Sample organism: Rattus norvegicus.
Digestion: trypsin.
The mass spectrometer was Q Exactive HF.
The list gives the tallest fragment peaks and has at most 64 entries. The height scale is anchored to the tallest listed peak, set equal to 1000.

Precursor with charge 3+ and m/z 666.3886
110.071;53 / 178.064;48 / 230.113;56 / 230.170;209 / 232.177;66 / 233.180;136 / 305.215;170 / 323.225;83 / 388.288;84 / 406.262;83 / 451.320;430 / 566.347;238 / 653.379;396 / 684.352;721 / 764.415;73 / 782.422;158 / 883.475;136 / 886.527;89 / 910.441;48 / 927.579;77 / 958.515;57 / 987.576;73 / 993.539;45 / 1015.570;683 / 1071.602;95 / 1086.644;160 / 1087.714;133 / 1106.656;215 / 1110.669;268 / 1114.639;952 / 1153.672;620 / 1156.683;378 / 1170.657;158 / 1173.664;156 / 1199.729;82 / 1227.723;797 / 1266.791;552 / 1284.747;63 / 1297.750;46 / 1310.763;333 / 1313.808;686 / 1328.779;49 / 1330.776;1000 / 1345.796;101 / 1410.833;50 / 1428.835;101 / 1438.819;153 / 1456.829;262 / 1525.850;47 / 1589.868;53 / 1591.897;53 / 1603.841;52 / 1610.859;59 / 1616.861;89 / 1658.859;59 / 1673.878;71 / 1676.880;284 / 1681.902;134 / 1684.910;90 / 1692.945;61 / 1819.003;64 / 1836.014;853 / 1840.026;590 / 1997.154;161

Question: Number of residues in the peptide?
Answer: 9 amino acid residues.

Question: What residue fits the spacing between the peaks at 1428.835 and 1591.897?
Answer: Spacing 163.062 -> tyrosine (Y), residue mass 163.063.

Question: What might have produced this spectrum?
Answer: [TMTpro]-TYDPEGFK[TMTpro]K[TMTpro] (secure)

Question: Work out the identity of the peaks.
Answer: b3 at 684.352; y6 at 1313.808; y1 at 451.320; cleaved tag at 305.215; p at 1997.154; y4 at 1087.714; y7 at 1428.835; b1 at 406.262; y5-NH3 at 1199.729; y8 at 1591.897; y7-H2O at 1410.833; b5 at 910.441